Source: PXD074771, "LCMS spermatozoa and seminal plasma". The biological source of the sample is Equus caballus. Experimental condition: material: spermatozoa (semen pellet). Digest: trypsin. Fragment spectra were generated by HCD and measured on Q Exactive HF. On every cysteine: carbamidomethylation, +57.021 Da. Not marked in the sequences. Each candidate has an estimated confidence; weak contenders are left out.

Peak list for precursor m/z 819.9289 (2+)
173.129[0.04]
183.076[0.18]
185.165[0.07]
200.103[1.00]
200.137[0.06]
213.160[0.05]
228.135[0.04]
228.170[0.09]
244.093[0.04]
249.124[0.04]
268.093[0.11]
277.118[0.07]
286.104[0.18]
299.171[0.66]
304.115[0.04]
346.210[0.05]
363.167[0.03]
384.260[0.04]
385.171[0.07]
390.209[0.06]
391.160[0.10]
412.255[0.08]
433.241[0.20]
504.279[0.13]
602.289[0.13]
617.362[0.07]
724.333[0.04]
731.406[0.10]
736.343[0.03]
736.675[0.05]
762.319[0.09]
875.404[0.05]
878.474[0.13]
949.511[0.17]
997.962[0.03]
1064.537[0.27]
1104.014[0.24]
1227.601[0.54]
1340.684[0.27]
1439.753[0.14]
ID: AQVIYDAFNLASAQK - secure
Mods: none | Monoisotopic mass: 1637.8413 Da | Mass error: +1.2 ppm | Matched intensity: 72% | Bond coverage: 11 of 14 | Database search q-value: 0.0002 | Stretches of unproven order: A1-Q2, A13-K15
Peak labels:
173.129[0.04] <unassigned>
183.076[0.18] <b_2-NH3>
185.165[0.07] <internal-VI-CO>
200.103[1.00] <b_2>
200.137[0.06] <unassigned>
213.160[0.05] <internal-VI>
228.135[0.04] <internal-QV>
228.170[0.09] <unassigned>
244.093[0.04] <unassigned>
249.124[0.04] <unassigned>
268.093[0.11] <unassigned>
277.118[0.07] <unassigned>
286.104[0.18] <unassigned>
299.171[0.66] <b_3>
304.115[0.04] <unassigned>
346.210[0.05] <y_3>
363.167[0.03] <unassigned>
384.260[0.04] <a_4>
385.171[0.07] <unassigned>
390.209[0.06] <unassigned>
391.160[0.10] <unassigned>
412.255[0.08] <b_4>
433.241[0.20] <y_4>
504.279[0.13] <y_5>
602.289[0.13] <unassigned>
617.362[0.07] <y_6>
724.333[0.04] <unassigned>
731.406[0.10] <y_7>
736.343[0.03] <unassigned>
736.675[0.05] <unassigned>
762.319[0.09] <unassigned>
875.404[0.05] <unassigned>
878.474[0.13] <y_8>
949.511[0.17] <y_9>
997.962[0.03] <unassigned>
1064.537[0.27] <y_10>
1104.014[0.24] <unassigned>
1227.601[0.54] <y_11>
1340.684[0.27] <y_12>
1439.753[0.14] <y_13>